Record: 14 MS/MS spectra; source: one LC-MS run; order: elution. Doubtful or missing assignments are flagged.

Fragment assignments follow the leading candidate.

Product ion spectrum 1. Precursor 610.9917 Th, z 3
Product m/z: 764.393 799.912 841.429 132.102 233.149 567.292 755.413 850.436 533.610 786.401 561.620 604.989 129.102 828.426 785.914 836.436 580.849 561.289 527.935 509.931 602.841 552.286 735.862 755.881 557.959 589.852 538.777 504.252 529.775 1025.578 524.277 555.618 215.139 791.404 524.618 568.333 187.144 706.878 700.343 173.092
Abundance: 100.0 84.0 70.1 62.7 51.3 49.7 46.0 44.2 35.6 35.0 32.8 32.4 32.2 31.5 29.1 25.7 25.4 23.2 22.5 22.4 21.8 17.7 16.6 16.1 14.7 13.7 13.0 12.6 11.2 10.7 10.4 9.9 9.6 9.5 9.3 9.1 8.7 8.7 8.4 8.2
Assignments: 132.102 y(1), 233.149 y(2), 538.777 y(10)^2, 755.413 b(6), 706.878 b(12)^2, 764.393 b(13)^2, 799.912 b(14)^2, 850.436 b(15)^2, 215.139 y(2)-H2O, 529.775 y(10)-H2O^2, 785.914 y(14)-H2O^2, 786.401 y(14)-NH3^2, 755.881 b(13)-NH3^2, 791.404 b(14)-NH3^2, 841.429 b(15)-H2O^2, 604.989 parent-H2O^3, 173.092 int AT
Putative IDs:
1. KNQIRDARKAC(cam)ADATL	90%
Mass error: +0.1 ppm
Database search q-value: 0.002
Species: Homo sapiens
Observed mass: 1829.953 Da
Residues whose order the peaks leave open: K1-D6, A7-A12

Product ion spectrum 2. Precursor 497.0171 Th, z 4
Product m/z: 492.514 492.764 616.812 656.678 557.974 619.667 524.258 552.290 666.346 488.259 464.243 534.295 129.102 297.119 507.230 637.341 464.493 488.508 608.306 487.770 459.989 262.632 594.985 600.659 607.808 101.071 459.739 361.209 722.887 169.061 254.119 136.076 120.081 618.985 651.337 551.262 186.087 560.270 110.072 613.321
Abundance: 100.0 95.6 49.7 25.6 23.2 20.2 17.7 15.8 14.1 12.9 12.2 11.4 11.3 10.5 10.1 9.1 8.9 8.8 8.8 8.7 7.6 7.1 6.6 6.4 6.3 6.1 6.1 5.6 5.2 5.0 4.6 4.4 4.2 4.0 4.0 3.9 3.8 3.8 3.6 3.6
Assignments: 487.770 y(8)^2, 552.290 y(9)^2, 616.812 y(10)^2, 666.346 y(11)^2, 722.887 y(12)^2, 534.295 y(13)^3, 557.974 y(14)^3, 600.659 y(15)^3, 619.667 y(16)^3, 186.087 b(2), 607.808 y(10)-H2O^2, 169.061 b(2)-NH3, 297.119 b(3)-NH3, 524.258 b(5)-NH3, 262.632 b(5)-NH3^2, 637.341 b(6)-NH3, 101.071 a(1), 492.514 parent-H2O^4, 492.764 parent-NH3^4, 608.306 y(10)-H2O^2 iso1
Putative IDs:
1. QGQARLVEEC(cam)NGRRAKL	99%
Mass error: +0.4 ppm
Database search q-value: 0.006
Species: Homo sapiens
Observed mass: 1984.039 Da
Residues whose order the peaks leave open: C10-L17

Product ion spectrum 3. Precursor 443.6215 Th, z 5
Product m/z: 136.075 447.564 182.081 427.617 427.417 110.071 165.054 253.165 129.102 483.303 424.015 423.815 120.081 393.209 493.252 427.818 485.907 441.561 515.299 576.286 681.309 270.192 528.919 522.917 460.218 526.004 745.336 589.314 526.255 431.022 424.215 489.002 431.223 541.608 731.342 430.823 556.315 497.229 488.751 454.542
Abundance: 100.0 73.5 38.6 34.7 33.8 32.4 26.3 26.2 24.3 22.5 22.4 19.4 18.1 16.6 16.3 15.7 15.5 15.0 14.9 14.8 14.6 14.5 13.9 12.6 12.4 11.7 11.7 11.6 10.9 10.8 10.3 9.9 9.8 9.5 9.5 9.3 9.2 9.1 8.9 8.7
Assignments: 182.081 y(1), 576.286 y(4), 447.564 y(10)^3, 485.907 y(11)^3, 528.919 y(12)^3, 270.192 b(2), 483.303 b(4), 253.165 b(2)-NH3, 430.823 parent-CH4SO^5, 110.071 immonium H, 136.075 immonium Y, 431.022 parent-CH4SO^5 iso1, 431.223 parent-CH4SO^5 iso2
Putative IDs:
1. IRVNM(ox)EDLREQTHTRHY	90%
Mass error: -2.2 ppm
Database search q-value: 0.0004
Observed mass: 2213.071 Da
Residues whose order the peaks leave open: I1-R2, V3-N4, L8-H13, T14-H16

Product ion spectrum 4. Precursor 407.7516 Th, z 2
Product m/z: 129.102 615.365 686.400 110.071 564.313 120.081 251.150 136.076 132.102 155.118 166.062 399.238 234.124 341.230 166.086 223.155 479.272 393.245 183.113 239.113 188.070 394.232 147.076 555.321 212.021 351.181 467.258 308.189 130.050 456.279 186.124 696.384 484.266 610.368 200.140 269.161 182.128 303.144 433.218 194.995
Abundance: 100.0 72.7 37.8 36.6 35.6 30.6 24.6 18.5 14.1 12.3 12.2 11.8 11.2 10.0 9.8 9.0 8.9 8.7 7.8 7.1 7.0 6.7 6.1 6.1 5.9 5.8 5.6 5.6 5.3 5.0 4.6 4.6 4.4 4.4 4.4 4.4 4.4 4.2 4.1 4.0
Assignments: 132.102 y(1), 615.365 y(5), 308.189 y(5)^2, 686.400 y(6), 200.140 b(2), 251.150 y(4)-NH3^2, 182.128 b(2)-H2O, 183.113 b(2)-NH3, 399.238 parent-NH3^2
Putative IDs:
1. KAPRMVL	75%
Observed mass: 813.489 Da

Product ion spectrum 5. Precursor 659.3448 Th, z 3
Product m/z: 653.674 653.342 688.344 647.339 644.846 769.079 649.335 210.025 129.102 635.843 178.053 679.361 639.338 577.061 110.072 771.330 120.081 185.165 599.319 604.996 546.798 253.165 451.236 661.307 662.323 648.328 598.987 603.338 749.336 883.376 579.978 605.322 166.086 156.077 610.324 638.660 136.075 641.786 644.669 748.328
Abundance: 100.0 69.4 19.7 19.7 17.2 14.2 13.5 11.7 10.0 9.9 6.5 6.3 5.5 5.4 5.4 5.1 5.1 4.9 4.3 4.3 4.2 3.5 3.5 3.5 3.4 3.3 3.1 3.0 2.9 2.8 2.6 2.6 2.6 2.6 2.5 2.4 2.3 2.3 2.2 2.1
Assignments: 679.361 y(5), 644.846 y(11)^2, 688.344 b(6), 451.236 b(8)^2, 649.335 b(12)^2, 635.843 y(11)-H2O^2, 253.165 b(2)-NH3, 653.342 parent-H2O^3, 653.674 parent-NH3^3, 136.075 immonium Y
Putative IDs:
1. IRMTADGRLPADQRRGY	60%
Observed mass: 1975.013 Da

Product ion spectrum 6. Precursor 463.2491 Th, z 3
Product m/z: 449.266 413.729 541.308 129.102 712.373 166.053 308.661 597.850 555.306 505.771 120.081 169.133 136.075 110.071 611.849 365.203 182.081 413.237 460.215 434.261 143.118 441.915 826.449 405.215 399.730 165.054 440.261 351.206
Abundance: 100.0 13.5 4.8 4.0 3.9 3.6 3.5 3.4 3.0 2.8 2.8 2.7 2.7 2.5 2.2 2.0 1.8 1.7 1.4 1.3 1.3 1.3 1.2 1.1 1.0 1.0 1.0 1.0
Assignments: 166.053 y(1), 505.771 b(8)^2, 555.306 b(9)^2, 611.849 b(10)^2, 441.915 parent-CH4SO^3
Putative IDs:
1. RLPETREQVLM(ox)	90%
Mass error: -2.5 ppm
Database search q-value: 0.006
Species: Homo sapiens
Observed mass: 1386.725 Da
Residues whose order the peaks leave open: R1-Q8

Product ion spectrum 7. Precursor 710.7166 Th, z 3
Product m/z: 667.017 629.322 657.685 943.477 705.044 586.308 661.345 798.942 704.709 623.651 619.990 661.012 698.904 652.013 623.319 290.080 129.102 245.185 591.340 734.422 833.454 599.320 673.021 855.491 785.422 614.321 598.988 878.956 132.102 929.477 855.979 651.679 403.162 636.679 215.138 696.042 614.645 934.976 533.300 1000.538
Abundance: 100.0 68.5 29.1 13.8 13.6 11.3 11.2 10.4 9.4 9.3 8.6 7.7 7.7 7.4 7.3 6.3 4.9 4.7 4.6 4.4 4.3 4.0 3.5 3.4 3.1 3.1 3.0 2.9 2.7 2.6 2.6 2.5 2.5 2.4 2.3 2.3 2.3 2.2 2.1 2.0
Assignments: 132.102 y(1), 245.185 y(2), 591.340 b(11)^2, 698.904 b(13)^2, 734.422 b(14)^2, 798.942 b(15)^2, 878.956 b(16)^2, 943.477 b(17)^2, 704.709 parent-H2O^3, 705.044 parent-NH3^3
Putative IDs:
1. SERIRGTVGPKSKAEC(cam)EIL	90%
Mass error: +0.8 ppm
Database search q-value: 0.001
Species: Homo sapiens
Observed mass: 2129.128 Da
Residues whose order the peaks leave open: S1-K11, S12-K13

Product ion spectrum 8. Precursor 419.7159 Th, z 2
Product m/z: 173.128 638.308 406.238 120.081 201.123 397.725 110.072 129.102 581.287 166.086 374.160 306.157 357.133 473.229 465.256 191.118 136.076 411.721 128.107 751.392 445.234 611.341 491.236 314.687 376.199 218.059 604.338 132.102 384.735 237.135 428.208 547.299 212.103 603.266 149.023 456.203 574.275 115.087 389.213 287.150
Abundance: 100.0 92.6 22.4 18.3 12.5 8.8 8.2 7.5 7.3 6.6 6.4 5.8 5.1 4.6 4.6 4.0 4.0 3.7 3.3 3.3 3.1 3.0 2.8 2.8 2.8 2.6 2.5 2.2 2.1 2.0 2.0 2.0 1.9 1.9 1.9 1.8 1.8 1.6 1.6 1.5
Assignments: 166.086 y(1), 581.287 y(4), 638.308 y(5), 751.392 y(6), 376.199 y(6)^2, 201.123 b(2), 574.275 b(5), 173.128 a(2), 218.059 int GC(cam), 374.160 int GC(cam)R, 473.229 int GC(cam)RV, 120.081 immonium F
Putative IDs:
1. SLGC(cam)RVF	95%
Mass error: +0.6 ppm
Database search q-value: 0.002
Species: Homo sapiens
Observed mass: 837.417 Da
Residues whose order the peaks leave open: C4-R5

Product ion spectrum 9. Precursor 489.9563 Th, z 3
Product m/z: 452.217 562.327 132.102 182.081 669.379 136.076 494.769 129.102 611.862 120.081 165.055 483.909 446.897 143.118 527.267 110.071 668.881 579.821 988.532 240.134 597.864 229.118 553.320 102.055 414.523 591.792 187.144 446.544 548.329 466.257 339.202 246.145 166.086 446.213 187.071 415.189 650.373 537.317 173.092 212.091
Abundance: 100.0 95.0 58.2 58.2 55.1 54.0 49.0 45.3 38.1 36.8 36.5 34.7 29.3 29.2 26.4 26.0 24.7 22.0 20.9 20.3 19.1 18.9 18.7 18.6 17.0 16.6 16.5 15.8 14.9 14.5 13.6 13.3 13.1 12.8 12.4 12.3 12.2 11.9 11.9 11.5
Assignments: 132.102 y(1), 246.145 y(2), 240.134 b(2), 339.202 b(3), 562.327 b(10)^2, 611.862 b(11)^2, 668.881 b(12)^2, 229.118 y(2)-NH3, 553.320 b(10)-H2O^2, 102.055 immonium E
Putative IDs:
1. (pyro)-QKVNKKLETAVNL	90%
Mass error: +0.9 ppm
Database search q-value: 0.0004
Species: Homo sapiens
Observed mass: 1466.847 Da
Residues whose order the peaks leave open: Q1-K2, N4-A10

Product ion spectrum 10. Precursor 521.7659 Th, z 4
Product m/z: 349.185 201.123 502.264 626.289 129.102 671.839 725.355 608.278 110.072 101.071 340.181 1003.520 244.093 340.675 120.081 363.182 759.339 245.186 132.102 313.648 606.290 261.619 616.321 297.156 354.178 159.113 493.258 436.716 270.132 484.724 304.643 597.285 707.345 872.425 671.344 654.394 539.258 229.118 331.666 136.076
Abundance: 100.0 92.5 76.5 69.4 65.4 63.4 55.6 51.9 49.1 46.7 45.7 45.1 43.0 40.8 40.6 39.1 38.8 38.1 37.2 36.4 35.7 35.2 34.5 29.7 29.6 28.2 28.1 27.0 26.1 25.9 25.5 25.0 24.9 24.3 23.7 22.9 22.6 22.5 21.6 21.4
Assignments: 132.102 y(1), 245.186 y(2), 654.394 y(6), 1003.520 y(9), 502.264 y(9)^2, 616.321 y(11)^2, 539.258 b(5), 270.132 b(5)^2, 626.289 b(6), 313.648 b(6)^2, 725.355 b(7), 363.182 b(7)^2, 484.724 b(9)^2, 493.258 y(9)-H2O^2, 671.344 y(12)-H2O^2, 671.839 y(12)-NH3^2, 872.425 y(16)-H2O^2, 261.619 b(5)-NH3^2, 608.278 b(6)-H2O, 304.643 b(6)-H2O^2, 707.345 b(7)-H2O, 354.178 b(7)-H2O^2, 201.123 int IS, 229.118 int DI, 244.093 int QD, 101.071 immonium Q, 110.072 immonium H, 120.081 immonium F
Putative IDs:
1. KGHTDSVQDISFDHSGKLL	99%
Mass error: +0.5 ppm
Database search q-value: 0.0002
Species: Homo sapiens
Observed mass: 2083.034 Da
Residues whose order the peaks leave open: K1-D5, S11-D13, H14-K17

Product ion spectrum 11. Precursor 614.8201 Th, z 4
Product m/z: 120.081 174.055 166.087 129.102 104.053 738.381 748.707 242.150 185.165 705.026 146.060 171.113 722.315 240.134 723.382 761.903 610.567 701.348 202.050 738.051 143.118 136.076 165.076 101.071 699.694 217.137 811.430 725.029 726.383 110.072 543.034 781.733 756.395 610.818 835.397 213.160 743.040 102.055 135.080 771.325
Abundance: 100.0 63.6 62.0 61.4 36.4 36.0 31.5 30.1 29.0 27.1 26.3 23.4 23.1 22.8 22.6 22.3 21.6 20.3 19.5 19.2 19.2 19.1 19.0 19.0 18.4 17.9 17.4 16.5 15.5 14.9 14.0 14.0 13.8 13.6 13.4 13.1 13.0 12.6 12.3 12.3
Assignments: none made
Putative IDs: unknown
Observed mass: 2455.251 Da

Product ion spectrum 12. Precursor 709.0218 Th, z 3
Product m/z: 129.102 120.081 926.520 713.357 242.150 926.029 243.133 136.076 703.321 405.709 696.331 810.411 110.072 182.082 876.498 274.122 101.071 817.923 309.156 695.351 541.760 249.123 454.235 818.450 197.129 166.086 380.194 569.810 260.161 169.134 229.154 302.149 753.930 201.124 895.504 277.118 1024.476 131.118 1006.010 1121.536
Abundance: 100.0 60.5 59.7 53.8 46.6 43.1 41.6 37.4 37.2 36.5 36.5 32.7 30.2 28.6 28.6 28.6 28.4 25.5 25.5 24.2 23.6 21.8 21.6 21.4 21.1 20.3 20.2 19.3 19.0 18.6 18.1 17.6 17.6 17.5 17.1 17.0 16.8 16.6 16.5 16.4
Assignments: 260.161 y(2), 1024.476 y(10), 1121.536 y(11), 713.357 b(9), 810.411 b(10), 242.150 y(2)-H2O, 243.133 y(2)-NH3, 695.351 b(9)-H2O, 696.331 b(9)-NH3, 101.071 a(2), 309.156 int PPN, 380.194 int PPNA
Putative IDs:
1. GAGATAGNIPPPPPGC(cam)PPNAAQL	60%
Observed mass: 2124.044 Da

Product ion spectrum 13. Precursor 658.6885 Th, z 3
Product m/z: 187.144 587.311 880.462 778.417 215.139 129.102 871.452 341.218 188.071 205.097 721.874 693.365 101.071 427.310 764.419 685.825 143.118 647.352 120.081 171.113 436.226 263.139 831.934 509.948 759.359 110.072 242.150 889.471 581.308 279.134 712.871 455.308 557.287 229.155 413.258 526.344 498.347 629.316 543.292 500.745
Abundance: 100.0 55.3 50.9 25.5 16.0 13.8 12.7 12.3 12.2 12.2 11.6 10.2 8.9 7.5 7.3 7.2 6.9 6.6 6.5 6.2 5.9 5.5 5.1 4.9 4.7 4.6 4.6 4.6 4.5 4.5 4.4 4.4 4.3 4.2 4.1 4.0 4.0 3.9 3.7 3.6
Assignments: 205.097 y(1), 647.352 y(6), 889.471 y(8), 831.934 y(14)^2, 880.462 y(15)^2, 587.311 y(15)^3, 215.139 b(2), 543.292 b(9)^2, 187.144 a(2), 143.118 int LG-CO, 171.113 int LG
Putative IDs:
1. TIPTC(cam)RKLDELGSKGLW	90%
Mass error: +1.6 ppm
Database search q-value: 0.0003
Species: Homo sapiens
Observed mass: 1973.044 Da
Residues whose order the peaks leave open: T1-I2, T4-D9, E10-L11, G12-L16

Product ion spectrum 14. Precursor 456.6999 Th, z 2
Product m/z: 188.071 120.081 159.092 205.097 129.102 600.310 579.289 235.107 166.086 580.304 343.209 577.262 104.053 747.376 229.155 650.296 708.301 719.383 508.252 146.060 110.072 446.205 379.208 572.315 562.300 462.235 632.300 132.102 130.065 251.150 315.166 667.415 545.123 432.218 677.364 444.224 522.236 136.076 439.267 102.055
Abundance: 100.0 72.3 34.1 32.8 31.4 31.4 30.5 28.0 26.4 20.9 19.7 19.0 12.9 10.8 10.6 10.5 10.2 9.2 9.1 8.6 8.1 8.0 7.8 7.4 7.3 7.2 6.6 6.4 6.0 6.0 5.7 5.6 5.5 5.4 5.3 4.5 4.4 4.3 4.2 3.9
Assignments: 205.097 y(1), 650.296 y(5), 462.235 b(4), 577.262 b(5), 708.301 b(6), 444.224 b(4)-H2O, 235.107 a(2), 315.166 int KAD, 446.205 int KADM, 104.053 immonium M, 120.081 immonium F, 159.092 immonium W
Putative IDs:
1. DFKADMW	80%
Observed mass: 911.385 Da

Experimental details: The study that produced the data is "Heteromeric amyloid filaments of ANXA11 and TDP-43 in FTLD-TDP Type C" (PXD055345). organism=Homo sapiens. Sample details: material: prefrontal cortex, sarkosyl-insoluble filament extract; clinical group: FTLD-TDP type C; extract: sarkosyl-insoluble, chymotrypsin digest; fraction: 3. Digestion was done with chymotrypsin. MS2 spectra: HCD, acquired on Q Exactive Plus.